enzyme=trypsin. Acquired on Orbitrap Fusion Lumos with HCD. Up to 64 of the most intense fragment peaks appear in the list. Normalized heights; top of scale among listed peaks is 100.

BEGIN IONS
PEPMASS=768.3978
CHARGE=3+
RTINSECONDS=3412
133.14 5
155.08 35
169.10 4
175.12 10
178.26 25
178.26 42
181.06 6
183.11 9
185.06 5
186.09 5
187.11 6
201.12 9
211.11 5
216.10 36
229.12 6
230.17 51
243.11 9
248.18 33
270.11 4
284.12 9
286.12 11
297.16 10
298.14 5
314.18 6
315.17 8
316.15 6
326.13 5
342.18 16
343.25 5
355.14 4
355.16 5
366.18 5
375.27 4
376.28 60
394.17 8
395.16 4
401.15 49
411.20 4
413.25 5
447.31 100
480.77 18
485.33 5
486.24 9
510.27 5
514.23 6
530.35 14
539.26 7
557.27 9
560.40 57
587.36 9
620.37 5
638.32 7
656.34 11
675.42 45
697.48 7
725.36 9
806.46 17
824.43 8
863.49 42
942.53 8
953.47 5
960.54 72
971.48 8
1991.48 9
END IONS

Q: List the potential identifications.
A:
#1 SQVGGQVSVEVDSAPGMDLAK(+229.16), near certain, 99%

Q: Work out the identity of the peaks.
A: 376.28 is y1 | 447.31 is y2 | 560.40 is y3 | 675.42 is y4 | 806.46 is y5 | 863.49 is y6 | 960.54 is y7 | 480.77 is y7 2+ | 824.43 is y14 2+ | 216.10 is b2 | 315.17 is b3 | 557.27 is b6 | 656.34 is b7 | 971.48 is b10 | 942.53 is y7-H2O | 297.16 is b3-H2O | 298.14 is b3-NH3 | 355.16 is b4-NH3 | 411.20 is b5-H2O | 539.26 is b6-H2O | 638.32 is b7-H2O | 725.36 is b8-H2O | 953.47 is b10-H2O | 155.08 is PG internal | 169.10 is AP internal | 186.09 is GQ internal | 187.11 is VS internal | 201.12 is VE-CO internal | 211.11 is VE-H2O internal | 229.12 is VE internal | 243.11 is GGQ internal | 286.12 is PGM internal | 316.15 is SVE internal | 342.18 is QVGG internal | 401.15 is PGMD internal | 514.23 is PGMDL internal | 230.17 is whole tag

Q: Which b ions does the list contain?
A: b2, b3, b6, b7 and b10.

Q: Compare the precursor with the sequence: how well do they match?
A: The calculated m/z is 768.3965, so the error is +1.7 ppm.

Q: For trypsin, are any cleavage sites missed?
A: Missed cleavages: none.